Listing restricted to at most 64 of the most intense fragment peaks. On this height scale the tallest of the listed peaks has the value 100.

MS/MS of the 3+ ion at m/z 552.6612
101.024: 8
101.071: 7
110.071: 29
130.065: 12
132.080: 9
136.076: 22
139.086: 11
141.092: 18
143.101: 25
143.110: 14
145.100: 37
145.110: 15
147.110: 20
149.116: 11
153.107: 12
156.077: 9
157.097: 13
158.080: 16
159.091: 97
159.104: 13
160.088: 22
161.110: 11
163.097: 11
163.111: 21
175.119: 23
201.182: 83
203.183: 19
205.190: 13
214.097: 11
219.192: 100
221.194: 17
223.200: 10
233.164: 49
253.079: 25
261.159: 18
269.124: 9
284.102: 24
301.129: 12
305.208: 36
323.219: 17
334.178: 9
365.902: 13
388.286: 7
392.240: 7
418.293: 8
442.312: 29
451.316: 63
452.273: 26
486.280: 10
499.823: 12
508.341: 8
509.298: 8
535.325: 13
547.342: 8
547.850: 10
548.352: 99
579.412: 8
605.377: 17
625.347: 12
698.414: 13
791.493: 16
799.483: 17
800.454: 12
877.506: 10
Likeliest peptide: FLWNPDK(itraq8)K(itraq8)
Probability correct: 0.99
Formula: C65[13C]14H122N18[15N]2O18; Calculated mass: 1654.9656 Da; Error: -2.3 ppm; Matched intensity: 29%; Backbone bonds with an ion: 6 of 7; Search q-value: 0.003; From protein: Sodium/potassium-transporting ATPase subunit beta (C7M84_024398, A0A3R7PTU8); Location: 66-73; Species: Penaeus vannamei; Measured neutral mass: 1654.962 Da
Identified fragments:
101.024: 8 unassigned
101.071: 7 unassigned
110.071: 29 unassigned
130.065: 12 unassigned
132.080: 9 unassigned
136.076: 22 unassigned
139.086: 11 unassigned
141.092: 18 unassigned
143.101: 25 unassigned
143.110: 14 unassigned
145.100: 37 unassigned
145.110: 15 unassigned
147.110: 20 unassigned
149.116: 11 unassigned
153.107: 12 unassigned
156.077: 9 unassigned
157.097: 13 unassigned
158.080: 16 unassigned
159.091: 97 W immonium
159.104: 13 unassigned
160.088: 22 unassigned
161.110: 11 unassigned
163.097: 11 unassigned
163.111: 21 unassigned
175.119: 23 unassigned
201.182: 83 unassigned
203.183: 19 unassigned
205.190: 13 unassigned
214.097: 11 unassigned
219.192: 100 unassigned
221.194: 17 unassigned
223.200: 10 unassigned
233.164: 49 a2+
253.079: 25 unassigned
261.159: 18 b2+
269.124: 9 unassigned
284.102: 24 unassigned
301.129: 12 unassigned
305.208: 36 unassigned
323.219: 17 unassigned
334.178: 9 unassigned
365.902: 13 unassigned
388.286: 7 unassigned
392.240: 7 unassigned
418.293: 8 unassigned
442.312: 29 y2++
451.316: 63 y1+
452.273: 26 unassigned
486.280: 10 unassigned
499.823: 12 y3++
508.341: 8 unassigned
509.298: 8 unassigned
535.325: 13 unassigned
547.342: 8 unassigned
547.850: 10 unassigned
548.352: 99 y4++
579.412: 8 unassigned
605.377: 17 y5++
625.347: 12 unassigned
698.414: 13 y6++
791.493: 16 unassigned
799.483: 17 unassigned
800.454: 12 unassigned
877.506: 10 unassigned

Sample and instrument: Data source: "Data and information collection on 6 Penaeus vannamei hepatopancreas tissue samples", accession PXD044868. Taxonomy: Penaeus vannamei. Sample details: material: hepatopancreas; treatment: white spot syndrome virus infection; time: 12 h post infection. Digestion protease: trypsin. What were the spectra measured on? Q Exactive HF.